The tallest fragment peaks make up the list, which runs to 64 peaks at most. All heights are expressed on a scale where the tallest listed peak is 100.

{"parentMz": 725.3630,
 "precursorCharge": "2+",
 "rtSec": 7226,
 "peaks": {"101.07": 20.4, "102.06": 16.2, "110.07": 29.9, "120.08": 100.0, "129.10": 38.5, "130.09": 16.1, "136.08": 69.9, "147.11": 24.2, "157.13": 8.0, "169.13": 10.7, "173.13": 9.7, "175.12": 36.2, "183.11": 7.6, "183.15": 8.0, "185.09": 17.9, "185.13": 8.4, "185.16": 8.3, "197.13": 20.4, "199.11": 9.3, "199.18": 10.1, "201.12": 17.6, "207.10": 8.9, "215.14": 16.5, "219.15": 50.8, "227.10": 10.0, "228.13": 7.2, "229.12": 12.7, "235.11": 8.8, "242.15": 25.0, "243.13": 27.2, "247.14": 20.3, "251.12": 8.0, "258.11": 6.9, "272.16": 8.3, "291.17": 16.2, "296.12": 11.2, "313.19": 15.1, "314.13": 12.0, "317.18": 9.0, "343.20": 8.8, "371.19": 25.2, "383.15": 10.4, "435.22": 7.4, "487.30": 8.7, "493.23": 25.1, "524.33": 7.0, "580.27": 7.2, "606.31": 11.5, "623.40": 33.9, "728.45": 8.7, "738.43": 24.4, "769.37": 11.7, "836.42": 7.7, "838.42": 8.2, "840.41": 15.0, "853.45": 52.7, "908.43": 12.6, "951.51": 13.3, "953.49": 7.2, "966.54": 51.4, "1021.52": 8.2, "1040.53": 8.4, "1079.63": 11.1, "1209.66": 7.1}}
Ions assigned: 147.11 = y1, 291.17 = y3, 493.23 = y5, 606.31 = y6, 769.37 = y7, 840.41 = y8, 953.49 = y9, 1040.53 = y10, 247.14 = b2, 129.10 = y1-18, 130.09 = y1-17, 219.15 = a2, 272.16 = int(SLA), 435.22 = int(YSLA), 120.08 = imm(F), 136.08 = imm(Y)
Candidate: FVYSLAYISDGSK 99%
Calculated mass: 1448.7187 Da
Precursor error: -5.0 ppm
Explained intensity: 37%
Cleavages seen: 9 of 12
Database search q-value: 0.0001
Protein: WD repeat-containing protein SL1-17 (A0A3Q0KFM8)
Residues: 146-158
Species: Schistosoma mansoni
Measured neutral mass: 1448.711 Da
Residues whose order the peaks leave open: F1-V2, S9-D10, G11-S12

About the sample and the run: Species of origin: Schistosoma mansoni. The sample: material: male posterior third (back end); time: adult, 45 days after mouse infection; sex: male. Proteins were proteolysed with trypsin.